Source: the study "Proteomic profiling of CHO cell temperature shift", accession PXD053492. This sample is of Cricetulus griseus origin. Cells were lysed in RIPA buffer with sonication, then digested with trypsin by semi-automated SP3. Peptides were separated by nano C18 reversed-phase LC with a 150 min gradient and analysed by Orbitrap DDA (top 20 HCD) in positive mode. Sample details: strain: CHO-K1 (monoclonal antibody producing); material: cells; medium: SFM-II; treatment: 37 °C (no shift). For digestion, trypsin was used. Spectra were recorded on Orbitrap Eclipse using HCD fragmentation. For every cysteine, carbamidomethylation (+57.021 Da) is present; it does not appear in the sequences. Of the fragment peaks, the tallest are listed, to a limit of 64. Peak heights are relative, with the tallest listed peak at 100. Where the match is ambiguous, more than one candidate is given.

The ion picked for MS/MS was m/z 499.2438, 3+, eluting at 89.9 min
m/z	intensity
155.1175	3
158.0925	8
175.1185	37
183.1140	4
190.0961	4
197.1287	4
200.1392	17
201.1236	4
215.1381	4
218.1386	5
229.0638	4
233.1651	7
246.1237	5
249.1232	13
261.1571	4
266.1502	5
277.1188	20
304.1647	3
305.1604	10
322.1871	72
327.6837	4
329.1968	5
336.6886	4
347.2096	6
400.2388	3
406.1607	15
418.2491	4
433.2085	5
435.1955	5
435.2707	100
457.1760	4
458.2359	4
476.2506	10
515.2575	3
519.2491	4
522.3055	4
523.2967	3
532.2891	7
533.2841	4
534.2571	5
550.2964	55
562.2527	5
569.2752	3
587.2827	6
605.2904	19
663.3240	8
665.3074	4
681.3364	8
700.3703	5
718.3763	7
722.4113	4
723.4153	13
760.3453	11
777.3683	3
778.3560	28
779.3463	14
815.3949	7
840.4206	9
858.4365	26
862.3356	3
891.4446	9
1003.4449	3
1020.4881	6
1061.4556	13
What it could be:
1. AKFEELN[-17.0265]MDLFR (fairly high, 90%)
Modified residues: ammonia loss on N7
Monoisotopic mass: 1494.7177 Da
Precursor error: -5.4 ppm
Intensity explained: 78%
Bonds covered: 10 of 11
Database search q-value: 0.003
Measured neutral mass: 1494.710 Da
Marked peaks:
155.1175	3	n/a
158.0925	8	y1-NH3
175.1185	37	y1
183.1140	4	b2-NH3
190.0961	4	n/a
197.1287	4	n/a
200.1392	17	b2
201.1236	4	n/a
215.1381	4	n/a
218.1386	5	y3++
229.0638	4	internal N[-17.0265]M
233.1651	7	internal LF-CO
246.1237	5	n/a
249.1232	13	internal FE-CO
261.1571	4	internal LF
266.1502	5	n/a
277.1188	20	internal FE
304.1647	3	n/a
305.1604	10	y2-NH3
322.1871	72	y2
327.6837	4	n/a
329.1968	5	b3-H2O
336.6886	4	n/a
347.2096	6	b3
400.2388	3	n/a
406.1607	15	internal FEE
418.2491	4	y3-NH3
433.2085	5	n/a
435.1955	5	n/a
435.2707	100	y3
457.1760	4	internal LN[-17.0265]MD
458.2359	4	b4-H2O
476.2506	10	b4
515.2575	3	n/a
519.2491	4	n/a
522.3055	4	n/a
523.2967	3	n/a
532.2891	7	y4-H2O
533.2841	4	n/a
534.2571	5	internal KFEE
550.2964	55	y4
562.2527	5	n/a
569.2752	3	n/a
587.2827	6	b5-H2O
605.2904	19	b5
663.3240	8	y5-H2O
665.3074	4	n/a
681.3364	8	y5
700.3703	5	b6-H2O
718.3763	7	b6
722.4113	4	n/a
723.4153	13	n/a
760.3453	11	y6-H2O
777.3683	3	n/a
778.3560	28	y6
779.3463	14	n/a
815.3949	7	b7
840.4206	9	n/a
858.4365	26	n/a
862.3356	3	n/a
891.4446	9	y7
1003.4449	3	y8-NH3
1020.4881	6	y8
1061.4556	13	b9